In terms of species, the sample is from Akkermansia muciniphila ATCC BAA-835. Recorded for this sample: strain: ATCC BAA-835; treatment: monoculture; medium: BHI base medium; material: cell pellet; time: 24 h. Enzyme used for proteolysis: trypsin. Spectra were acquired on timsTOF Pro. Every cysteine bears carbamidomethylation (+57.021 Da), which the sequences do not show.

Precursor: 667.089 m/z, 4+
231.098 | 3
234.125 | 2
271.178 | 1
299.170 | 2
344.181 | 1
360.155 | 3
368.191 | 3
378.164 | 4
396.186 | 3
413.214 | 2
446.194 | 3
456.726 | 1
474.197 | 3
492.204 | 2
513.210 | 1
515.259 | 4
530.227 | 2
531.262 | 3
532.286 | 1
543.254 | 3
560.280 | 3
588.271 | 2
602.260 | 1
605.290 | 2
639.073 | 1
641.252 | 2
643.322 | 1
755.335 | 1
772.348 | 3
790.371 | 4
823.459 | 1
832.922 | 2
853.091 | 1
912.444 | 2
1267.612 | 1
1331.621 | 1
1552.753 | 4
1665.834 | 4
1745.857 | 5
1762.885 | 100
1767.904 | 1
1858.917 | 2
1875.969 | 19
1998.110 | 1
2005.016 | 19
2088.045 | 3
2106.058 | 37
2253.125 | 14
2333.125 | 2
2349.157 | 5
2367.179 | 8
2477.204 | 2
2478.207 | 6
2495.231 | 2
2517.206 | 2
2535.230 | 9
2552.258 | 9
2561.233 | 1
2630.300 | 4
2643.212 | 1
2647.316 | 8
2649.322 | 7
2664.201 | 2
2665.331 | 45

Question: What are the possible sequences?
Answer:
1. LGGANFTEIPINRPICPFHNNQR (0.99)

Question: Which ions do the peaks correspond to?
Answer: TE internal at 231.10; a4 at 271.18; b4 at 299.17; TEI internal at 344.18; FTE-H2O internal at 360.16; FTE internal at 378.16; b5-NH3 at 396.19; b5 at 413.21; y7(2+) at 456.73; NFTE internal at 492.20; y4 at 531.26; a6 at 532.29; b6-NH3 at 543.25; b6 at 560.28; b7-H2O at 643.32; b8 at 790.37; y7 at 912.44; y22-H2O(2+) at 1267.61; y12 at 1552.75; y13 at 1665.83; y14-NH3 at 1745.86; y14 at 1762.89; y15 at 1875.97; y16 at 2005.02; y17-H2O at 2088.05; y17 at 2106.06; y18 at 2253.13; y19-H2O at 2349.16; y19 at 2367.18; y21-H2O at 2477.20; y21-NH3 at 2478.21; y21 at 2495.23; y22-NH3 at 2535.23; y22 at 2552.26; prec at 2665.33